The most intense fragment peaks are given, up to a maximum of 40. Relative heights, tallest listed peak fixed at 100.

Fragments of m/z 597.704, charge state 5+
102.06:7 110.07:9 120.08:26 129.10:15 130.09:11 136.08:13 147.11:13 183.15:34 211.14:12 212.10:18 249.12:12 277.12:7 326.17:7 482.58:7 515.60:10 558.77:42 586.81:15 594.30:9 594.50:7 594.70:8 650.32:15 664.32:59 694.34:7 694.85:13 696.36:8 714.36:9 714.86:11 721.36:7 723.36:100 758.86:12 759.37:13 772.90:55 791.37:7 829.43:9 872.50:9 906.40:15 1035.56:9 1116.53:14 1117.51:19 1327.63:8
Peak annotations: 147.11 -> y1 +K; 872.50 -> y8; 1035.56 -> y9 +Y; 586.81 -> y10 2+ +H; 694.85 -> y12 2+ +SE; 723.36 -> y13 2+ +G; 482.58 -> y13 3+; 772.90 -> y14 2+ +V; 515.60 -> y14 3+; 829.43 -> y15 2+ +I; 211.14 -> b2 +PL; 326.17 -> b3 +D; 1116.53 -> b10; 558.77 -> b10 2+; 1327.63 -> b12 +PN; 664.32 -> b12 2+; 129.10 -> y1-H2O; 130.09 -> y1-NH3; 714.36 -> y13-H2O 2+; 183.15 -> a2; 594.30 -> precursor-NH3 5+; 212.10 -> int. PN; 102.06 -> immonium E; 110.07 -> immonium H; 136.08 -> immonium Y; 594.50 -> precursor-NH3 5+ isotope; 594.70 -> precursor-NH3 5+ 2nd isotope; 714.86 -> y13-H2O 2+ isotope
Putative peptide: PLDSTSRIMDPNIVGSEHYDVARGVQK
Conf.: fairly high
Modifications: none
Calculated monoisotopic mass: 2983.4822 Da
Intensity explained: 78%
Protein: ATP synthase F(1) complex subunit beta, mitochondrial (ATP5F1B, P06576)
Protein positions: 400-426
Protein's organism: Homo sapiens
Precursor neutral mass: 2983.484 Da

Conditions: The sample originates from Homo sapiens. Sample conditions: method: Q Exactive, LC-MS/MS. Note that fragmentation was by HCD.